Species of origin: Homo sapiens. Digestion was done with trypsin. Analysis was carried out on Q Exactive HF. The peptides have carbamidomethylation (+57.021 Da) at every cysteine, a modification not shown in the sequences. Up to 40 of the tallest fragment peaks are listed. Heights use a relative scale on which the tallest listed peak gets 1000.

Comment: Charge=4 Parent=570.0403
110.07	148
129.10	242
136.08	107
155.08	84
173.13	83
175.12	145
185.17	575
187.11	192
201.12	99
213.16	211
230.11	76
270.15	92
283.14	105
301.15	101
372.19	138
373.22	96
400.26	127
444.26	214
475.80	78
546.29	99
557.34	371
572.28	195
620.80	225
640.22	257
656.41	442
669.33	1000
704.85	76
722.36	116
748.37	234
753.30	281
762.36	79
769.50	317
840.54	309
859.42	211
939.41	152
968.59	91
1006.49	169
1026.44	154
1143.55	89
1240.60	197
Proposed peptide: AKTQINSQLRPMM[+15.9949]SELEER (low) / AKTQINSQLRPM[+15.9949]MSELEER (very low)
Localization is not certain.
Peak assignments (best match):
* 175.12 = y1
* 546.29 = y4
* 762.36 = y6